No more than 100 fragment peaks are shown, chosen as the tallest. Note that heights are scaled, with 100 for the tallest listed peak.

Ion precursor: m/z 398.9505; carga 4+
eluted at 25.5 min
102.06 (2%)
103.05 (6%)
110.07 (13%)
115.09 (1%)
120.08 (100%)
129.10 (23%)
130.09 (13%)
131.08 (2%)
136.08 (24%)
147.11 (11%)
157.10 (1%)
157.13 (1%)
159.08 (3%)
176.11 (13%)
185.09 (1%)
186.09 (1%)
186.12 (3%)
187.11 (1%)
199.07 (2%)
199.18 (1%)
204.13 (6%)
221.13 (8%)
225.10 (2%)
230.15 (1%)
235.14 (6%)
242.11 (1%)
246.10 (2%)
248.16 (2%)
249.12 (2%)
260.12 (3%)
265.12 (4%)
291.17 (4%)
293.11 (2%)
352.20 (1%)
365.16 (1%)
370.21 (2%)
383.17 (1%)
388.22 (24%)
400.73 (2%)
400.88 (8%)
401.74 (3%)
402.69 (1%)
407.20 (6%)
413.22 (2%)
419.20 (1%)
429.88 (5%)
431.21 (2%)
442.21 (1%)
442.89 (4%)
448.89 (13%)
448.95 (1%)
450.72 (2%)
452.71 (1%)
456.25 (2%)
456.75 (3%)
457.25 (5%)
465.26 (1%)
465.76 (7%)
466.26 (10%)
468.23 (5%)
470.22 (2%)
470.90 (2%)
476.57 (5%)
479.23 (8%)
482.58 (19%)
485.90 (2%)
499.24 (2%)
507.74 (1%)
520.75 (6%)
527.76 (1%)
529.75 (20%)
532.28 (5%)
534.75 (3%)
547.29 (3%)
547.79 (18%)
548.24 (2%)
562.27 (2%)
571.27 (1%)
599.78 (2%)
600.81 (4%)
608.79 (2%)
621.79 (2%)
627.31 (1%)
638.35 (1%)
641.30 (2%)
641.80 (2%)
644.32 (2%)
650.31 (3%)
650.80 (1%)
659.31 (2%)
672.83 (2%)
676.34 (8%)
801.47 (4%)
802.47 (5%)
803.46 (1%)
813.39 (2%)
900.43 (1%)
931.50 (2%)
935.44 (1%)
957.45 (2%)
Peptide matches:
1. FTGSHKERFDPSGK: very strong
Error: -0.9 ppm; Matched intensity: 55%; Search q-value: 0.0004; Order taken from the database: E7-R8, F9-D10
Matched peaks:
120.08 immonium F
388.22 y4
129.10 y1-H2O
482.58 y13 3+
130.09 y1-NH3
448.89 y12 3+
110.07 immonium H
147.11 y1
400.88 y10 3+
221.13 a2
204.13 y2
429.88 y11 3+
532.28 y9 2+
468.23 y8 2+
600.81 y10 2+
291.17 y3
650.31 y6
159.08 internal-TG
186.12 y2-H2O
370.21 y4-H2O
644.32 y11 2+
672.83 y12 2+
102.06 immonium E
131.08 internal-TG-CO
225.10 internal-SH
249.12 b2
641.30 b6-NH3
242.11 internal-PSG
157.10 internal-PS-CO
419.20 internal-RFD
383.17 internal-TGSH
187.11 y2-NH3
185.09 internal-PS

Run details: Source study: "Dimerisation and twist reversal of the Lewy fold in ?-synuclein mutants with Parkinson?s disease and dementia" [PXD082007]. Source species: Homo sapiens. The sample: material: brain; extract: sarkosyl-insoluble fraction; method: label-free LC-MS/MS, Q Exactive Plus. Enzyme used for proteolysis: trypsin. The technique used to fragment the peptides was HCD.